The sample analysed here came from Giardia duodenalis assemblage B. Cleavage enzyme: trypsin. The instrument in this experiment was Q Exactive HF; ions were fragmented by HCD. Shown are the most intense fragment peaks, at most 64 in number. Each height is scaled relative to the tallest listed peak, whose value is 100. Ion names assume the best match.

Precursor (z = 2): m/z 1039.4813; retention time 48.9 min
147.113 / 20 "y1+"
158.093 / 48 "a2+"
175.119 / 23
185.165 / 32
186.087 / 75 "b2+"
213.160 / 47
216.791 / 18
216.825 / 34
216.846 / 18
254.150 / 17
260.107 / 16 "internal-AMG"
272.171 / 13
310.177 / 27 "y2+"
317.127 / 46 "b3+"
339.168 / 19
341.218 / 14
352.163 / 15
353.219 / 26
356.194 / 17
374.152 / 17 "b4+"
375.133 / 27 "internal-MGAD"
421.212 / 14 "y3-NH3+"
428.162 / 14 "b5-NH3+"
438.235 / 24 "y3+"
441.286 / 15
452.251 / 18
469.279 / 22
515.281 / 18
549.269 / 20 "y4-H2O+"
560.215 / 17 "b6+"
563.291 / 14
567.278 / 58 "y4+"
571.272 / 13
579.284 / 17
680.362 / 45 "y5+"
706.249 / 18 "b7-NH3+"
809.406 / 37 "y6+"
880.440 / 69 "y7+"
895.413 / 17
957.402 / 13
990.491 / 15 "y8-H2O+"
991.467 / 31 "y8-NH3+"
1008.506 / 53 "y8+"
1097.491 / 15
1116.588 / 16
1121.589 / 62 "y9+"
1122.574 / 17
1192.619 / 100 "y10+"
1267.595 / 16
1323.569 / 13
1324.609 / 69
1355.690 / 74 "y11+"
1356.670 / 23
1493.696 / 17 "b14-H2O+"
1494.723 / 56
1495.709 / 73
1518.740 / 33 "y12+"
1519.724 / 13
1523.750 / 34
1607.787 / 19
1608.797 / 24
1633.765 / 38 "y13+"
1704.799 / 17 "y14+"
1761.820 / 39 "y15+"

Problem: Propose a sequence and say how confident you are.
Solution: NAMGADYYALQAEIEQYK (firm, 99%)

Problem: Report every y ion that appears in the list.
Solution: y1, y2, y3, y4, y5, y6, y7, y8, y9, y10, y11, y12, y13, y14 and y15.

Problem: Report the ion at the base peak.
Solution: Assignment for m/z 1192.619: y10+, i.e. the last 10 residues (ALQAEIEQYK), charge 1+.